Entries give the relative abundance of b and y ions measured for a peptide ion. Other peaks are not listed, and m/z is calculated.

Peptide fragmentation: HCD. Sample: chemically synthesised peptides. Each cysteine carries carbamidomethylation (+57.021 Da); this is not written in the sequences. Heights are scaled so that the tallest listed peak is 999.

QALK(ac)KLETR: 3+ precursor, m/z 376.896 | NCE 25
408.751, 999 y6^2
465.293, 749 y7^2
405.209, 500 y3
518.293, 460 y4
276.167, 380 y2
323.698, 330 y5^2
500.811, 240 y8^2
646.388, 230 y5
259.650, 100 y4^2
313.187, 70 b3
175.119, 50 y1
816.494, 40 y6
200.103, 20 b2

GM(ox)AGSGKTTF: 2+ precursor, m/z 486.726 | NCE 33
205.064, 999 b2
768.389, 559 y8
697.352, 350 y7
166.086, 340 y1
276.101, 180 b3
553.298, 180 y5
267.134, 160 y2
640.330, 150 y6
496.277, 90 y4
706.319, 50 b8
368.182, 30 y3
807.367, 30 b9
333.123, 20 b4
349.179, 20 y7^2
420.155, 20 b5
605.271, 20 b7
320.669, 10 y6^2

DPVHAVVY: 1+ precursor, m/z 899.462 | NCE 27
619.320, 999 b6
520.251, 799 b5
718.388, 709 b7
449.214, 370 b4
588.314, 320 y5
784.435, 200 y7
312.155, 20 b3
687.382, 20 y6